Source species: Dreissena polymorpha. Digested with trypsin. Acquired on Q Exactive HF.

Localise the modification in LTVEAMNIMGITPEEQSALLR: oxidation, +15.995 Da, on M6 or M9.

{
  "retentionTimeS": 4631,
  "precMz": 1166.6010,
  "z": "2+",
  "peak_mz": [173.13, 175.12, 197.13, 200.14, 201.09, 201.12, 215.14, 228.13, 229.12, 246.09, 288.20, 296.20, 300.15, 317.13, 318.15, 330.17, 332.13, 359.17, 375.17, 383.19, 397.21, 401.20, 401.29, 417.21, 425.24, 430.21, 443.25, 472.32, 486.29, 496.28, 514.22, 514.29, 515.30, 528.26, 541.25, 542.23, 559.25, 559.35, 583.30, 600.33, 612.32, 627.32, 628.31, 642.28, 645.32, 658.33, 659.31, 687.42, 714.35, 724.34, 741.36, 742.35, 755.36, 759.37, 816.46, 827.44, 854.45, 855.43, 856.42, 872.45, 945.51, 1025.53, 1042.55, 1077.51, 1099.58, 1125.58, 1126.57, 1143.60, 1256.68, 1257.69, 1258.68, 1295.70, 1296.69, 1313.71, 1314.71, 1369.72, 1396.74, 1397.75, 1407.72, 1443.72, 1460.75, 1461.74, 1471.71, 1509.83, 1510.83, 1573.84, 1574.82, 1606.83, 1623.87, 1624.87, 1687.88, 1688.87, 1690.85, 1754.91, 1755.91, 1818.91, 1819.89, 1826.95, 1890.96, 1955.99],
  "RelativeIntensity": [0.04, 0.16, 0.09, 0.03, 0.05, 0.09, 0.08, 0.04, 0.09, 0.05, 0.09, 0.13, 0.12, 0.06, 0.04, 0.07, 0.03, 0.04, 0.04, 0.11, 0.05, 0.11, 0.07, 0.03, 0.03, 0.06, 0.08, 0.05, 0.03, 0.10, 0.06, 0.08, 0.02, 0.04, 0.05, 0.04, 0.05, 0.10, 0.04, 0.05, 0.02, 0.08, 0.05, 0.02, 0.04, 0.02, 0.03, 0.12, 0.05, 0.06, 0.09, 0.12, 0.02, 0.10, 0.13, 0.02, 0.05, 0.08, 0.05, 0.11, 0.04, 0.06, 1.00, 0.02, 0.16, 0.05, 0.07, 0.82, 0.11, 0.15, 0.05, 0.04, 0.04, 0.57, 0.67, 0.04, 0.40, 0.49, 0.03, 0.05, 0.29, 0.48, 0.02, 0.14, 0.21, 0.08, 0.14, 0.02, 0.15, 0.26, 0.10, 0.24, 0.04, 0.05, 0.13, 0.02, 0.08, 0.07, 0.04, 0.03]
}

The site is M9, and the peptide is written LTVEAMNIM[Oxidation]GITPEEQSALLR. Placement on M9 fits b8 at 872.45, y13 at 1460.75 and y15 at 1687.88; placement on M6 does not.

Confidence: high, 99%
Peak annotations: int(TV-CO) at 173.13, y1 at 175.12, b2-H2O at 197.13, int(NI-CO) at 200.14, int(EA) at 201.09, int(TV) at 201.12, b2 at 215.14, int(NI) at 228.13, int(VE) at 229.12, int(MN) at 246.09, y2 at 288.20, b3-H2O at 296.20, int(VEA) at 300.15, int(AMN) at 317.13, int(IM[Oxidation]G) at 318.15, int(TVE) at 330.17, int(EAM) at 332.13, int(NIM[Oxidation]) at 375.17, int(TVEA) at 401.20, y3 at 401.29, b4-H2O at 425.24, int(AMNI) at 430.21, b4 at 443.25, y4 at 472.32, a5 at 486.29, b5-H2O at 496.28, b5 at 514.29, y5 at 559.35, b6-H2O at 627.32, b6 at 645.32, y6 at 687.42, b7-H2O at 741.36, b7-NH3 at 742.35, b7 at 759.37, y7 at 816.46, b8-H2O at 854.45, b8-NH3 at 855.43, b8 at 872.45, y8 at 945.51, y9-NH3 at 1025.53, y9 at 1042.55, y10-NH3 at 1126.57, y10 at 1143.60, y11 at 1256.68, y11 isotope at 1257.69, y12-H2O at 1295.70, y12-NH3 at 1296.69, y12 at 1313.71, y12 isotope at 1314.71, y13-CH4SO at 1396.74, y13-CH4SO isotope at 1397.75, y13-NH3 at 1443.72, y13 at 1460.75, y13 isotope at 1461.74, y14-CH4SO at 1509.83, y14-CH4SO isotope at 1510.83, y14 at 1573.84, y15-CH4SO at 1623.87, y15-CH4SO isotope at 1624.87, y15 at 1687.88, y16-CH4SO at 1754.91, y16 at 1818.91